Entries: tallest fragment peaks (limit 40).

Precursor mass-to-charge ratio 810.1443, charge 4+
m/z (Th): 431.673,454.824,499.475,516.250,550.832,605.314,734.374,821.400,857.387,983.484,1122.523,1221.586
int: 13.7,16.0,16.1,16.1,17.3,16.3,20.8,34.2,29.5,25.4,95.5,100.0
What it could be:
1. FAESVVEAEPETTDIEAVVVSDVSEVTEEK, tentative, 60%
Peaks accounted for: 516.250 is b5-H2O | 605.314 is y5 | 821.400 is y7 | 1122.523 is y10 | 1221.586 is y11

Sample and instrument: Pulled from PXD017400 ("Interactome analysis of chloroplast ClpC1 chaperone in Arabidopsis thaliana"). The biological source of the sample is Arabidopsis thaliana. Sample details: material: rosette leaf, StrepTactin affinity eluate. Proteolysis was carried out with trypsin. Acquisition was done on Q Exactive.